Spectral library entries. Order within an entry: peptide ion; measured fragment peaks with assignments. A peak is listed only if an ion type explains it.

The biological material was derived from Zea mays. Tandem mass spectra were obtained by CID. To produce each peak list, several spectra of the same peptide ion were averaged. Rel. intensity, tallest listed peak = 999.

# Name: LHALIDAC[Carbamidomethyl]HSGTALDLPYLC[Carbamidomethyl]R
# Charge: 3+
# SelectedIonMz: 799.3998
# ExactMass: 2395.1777
# ProductMz,I(rel),Ion
251.1464,408,b2
322.1807,394,b3
435.2626,305,b4
548.3474,307,b5
559.7670,319,b10++
663.3714,256,b6
674.3183,397,b13++
708.3384,999,y5
730.8582,388,b14++
761.6961,429,y20+++
788.3771,501,b15++
793.3839,481,parent-H2O+++
821.4222,383,y6
844.9156,499,b16++
924.9115,265,y16++
936.4491,407,y7
981.4509,337,y17++
1037.9899,357,y18++
1073.5085,914,y19++
END
Conf.: 99%

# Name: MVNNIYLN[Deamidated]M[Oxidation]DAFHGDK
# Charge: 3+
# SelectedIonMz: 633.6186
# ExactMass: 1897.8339
# ProductMz,I(rel),Ion
342.1733,240,internal NNI
345.1498,200,b3
456.2115,207,y4
459.1928,453,b4
526.2184,256,y9++
544.2869,258,a5
555.2497,176,b5-NH3
572.2770,409,b5
582.7589,366,y10++
603.2790,232,y5
604.2929,179,y5 M+1
664.2896,298,y11++
674.3182,379,y6
718.3147,187,b6-NH3
720.8281,218,y12++
735.3381,191,b6
777.8545,114,y13++
778.3539,192,y13++ M+1
789.3413,641,y7
826.3620,266,y14-NH3++
834.8703,692,y14++
884.4076,174,y15++
936.4019,320,y8
1033.4247,170,y9-H2O
1051.4314,999,y9
1164.5135,399,y10
1327.5757,293,y11
1328.5972,131,y11 M+1
END
Conf.: 99%